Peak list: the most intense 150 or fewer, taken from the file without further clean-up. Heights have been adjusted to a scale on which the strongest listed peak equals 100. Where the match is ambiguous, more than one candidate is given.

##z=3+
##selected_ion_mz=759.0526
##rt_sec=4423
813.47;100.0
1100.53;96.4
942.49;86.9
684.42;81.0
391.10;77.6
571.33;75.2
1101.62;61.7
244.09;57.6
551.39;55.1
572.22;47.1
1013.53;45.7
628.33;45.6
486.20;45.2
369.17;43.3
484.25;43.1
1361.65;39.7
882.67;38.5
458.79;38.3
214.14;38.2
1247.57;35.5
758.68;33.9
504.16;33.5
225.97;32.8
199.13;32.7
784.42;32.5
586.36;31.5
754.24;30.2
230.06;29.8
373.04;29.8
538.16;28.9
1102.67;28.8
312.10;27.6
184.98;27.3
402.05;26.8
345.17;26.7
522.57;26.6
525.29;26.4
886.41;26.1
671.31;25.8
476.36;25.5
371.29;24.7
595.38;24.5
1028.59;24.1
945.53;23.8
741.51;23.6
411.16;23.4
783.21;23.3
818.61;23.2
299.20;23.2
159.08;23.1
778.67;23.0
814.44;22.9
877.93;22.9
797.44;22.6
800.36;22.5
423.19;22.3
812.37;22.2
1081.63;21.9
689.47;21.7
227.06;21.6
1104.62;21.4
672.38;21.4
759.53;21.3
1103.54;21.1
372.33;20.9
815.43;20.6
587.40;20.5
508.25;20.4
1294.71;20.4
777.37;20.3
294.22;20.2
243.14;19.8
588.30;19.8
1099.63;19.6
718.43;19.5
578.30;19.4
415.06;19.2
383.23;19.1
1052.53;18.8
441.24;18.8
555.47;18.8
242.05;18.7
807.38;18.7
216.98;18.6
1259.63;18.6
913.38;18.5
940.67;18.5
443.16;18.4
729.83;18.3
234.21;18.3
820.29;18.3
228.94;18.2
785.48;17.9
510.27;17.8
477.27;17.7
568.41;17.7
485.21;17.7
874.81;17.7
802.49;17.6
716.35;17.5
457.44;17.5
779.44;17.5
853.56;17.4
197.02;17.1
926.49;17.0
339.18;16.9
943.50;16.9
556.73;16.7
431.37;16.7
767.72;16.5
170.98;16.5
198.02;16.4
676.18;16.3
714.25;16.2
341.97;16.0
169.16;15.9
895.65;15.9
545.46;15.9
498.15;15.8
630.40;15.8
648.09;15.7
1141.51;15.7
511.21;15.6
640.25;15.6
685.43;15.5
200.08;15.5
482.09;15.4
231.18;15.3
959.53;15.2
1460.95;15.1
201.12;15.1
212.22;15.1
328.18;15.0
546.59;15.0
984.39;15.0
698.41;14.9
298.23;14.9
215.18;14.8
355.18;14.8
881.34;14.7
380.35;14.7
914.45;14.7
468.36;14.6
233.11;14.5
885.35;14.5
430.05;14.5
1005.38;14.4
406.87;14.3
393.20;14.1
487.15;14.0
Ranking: {"ENFIPTIVNFSAEEISDAIR(+10)": 0.99}
Modified residues: a heavy SILAC label on R20; Error: -2.1 ppm; Intensity explained: 29%; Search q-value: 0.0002; Source protein: Cytoplasmic dynein 1 heavy chain 1 (DYNC1H1, Q14204); Position in protein: 3345-3364; Taxon: Homo sapiens; Observed mass: 2274.136 Da; Residues whose order the peaks leave open: E1-N2, P5-V8, I19-R20
Explained peaks:
mz,ion
244.09,b2
298.23,y2
369.17,y3
391.10,b3
484.25,y4
485.21,y4 iso1
486.20,b4-H2O
487.15,b4-H2O iso1
504.16,b4
571.33,y5
684.42,y6
685.43,y6 iso1
797.44,b7-H2O
813.47,y7
814.44,y7 iso1
942.49,y8
943.50,y8 iso1
1013.53,y9
1028.59,b9
1100.53,y10
1101.62,y10 iso1
1247.57,y11
1361.65,y12

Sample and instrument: The specimen is from Homo sapiens. The enzyme used for digestion was trypsin. Acquisition details: instrument Orbitrap Ascend, fragmentation HCD. MS2 resolution: low (0.5 m/z tolerance).